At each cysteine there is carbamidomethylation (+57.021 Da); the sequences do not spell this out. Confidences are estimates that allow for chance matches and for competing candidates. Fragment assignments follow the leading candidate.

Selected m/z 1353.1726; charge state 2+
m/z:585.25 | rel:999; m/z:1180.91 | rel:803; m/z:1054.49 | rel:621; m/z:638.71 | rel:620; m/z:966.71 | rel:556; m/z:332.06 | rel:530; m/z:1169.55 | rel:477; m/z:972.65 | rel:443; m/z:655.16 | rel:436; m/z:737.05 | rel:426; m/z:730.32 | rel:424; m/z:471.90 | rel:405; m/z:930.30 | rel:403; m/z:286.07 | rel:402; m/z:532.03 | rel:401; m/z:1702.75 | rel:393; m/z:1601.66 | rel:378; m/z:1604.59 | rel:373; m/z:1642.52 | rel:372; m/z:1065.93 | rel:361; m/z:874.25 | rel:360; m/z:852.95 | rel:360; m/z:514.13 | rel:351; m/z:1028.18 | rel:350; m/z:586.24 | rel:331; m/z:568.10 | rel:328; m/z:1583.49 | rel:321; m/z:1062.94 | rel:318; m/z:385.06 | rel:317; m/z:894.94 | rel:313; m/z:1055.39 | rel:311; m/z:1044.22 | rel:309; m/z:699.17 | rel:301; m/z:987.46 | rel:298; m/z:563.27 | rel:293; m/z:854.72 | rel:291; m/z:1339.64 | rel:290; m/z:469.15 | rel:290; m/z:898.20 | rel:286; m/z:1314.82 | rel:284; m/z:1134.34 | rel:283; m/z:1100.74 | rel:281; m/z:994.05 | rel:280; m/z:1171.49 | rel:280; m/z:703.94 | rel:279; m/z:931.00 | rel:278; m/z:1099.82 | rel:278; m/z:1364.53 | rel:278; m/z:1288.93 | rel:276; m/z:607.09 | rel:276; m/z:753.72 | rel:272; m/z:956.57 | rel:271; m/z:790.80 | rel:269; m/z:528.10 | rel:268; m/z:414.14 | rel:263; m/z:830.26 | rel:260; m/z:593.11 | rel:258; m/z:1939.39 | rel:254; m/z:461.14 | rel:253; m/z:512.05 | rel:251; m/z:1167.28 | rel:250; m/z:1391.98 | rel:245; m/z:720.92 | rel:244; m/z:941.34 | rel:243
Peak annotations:
- b3, 332.06
- b4, 461.14
- b5-H2O, 514.13
- b5, 532.03
- y5, 585.25
- y5 13C, 586.24
- b8, 874.25
- b17-H2O²⁺, 931.00
- y9, 1054.49
- y9 13C, 1055.39
- y10, 1169.55
- y14, 1601.66
- y15, 1702.75
Hits:
#1 TMVEAVKDETGLDFDNLELPEAIR 0.90
Modified residues: none
From protein: Lysine--tRNA ligase (lysS, Q112I8)
Position in protein: 343-366
Protein's organism: Trichodesmium erythraeum
Observed mass: 2704.331 Da
Order not shown by the fragments: T1-V3, V6-D8, G11-F14, N16-L19, P20-R24

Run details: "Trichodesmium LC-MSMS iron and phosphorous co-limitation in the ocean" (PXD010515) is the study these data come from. Sample: Trichodesmium erythraeum IMS101. Sample conditions: strain: IMS101. The digestion used trypsin. Measurements were performed with Orbitrap Fusion as the instrument. Fragment masses are of low resolution, good to about 0.5 m/z.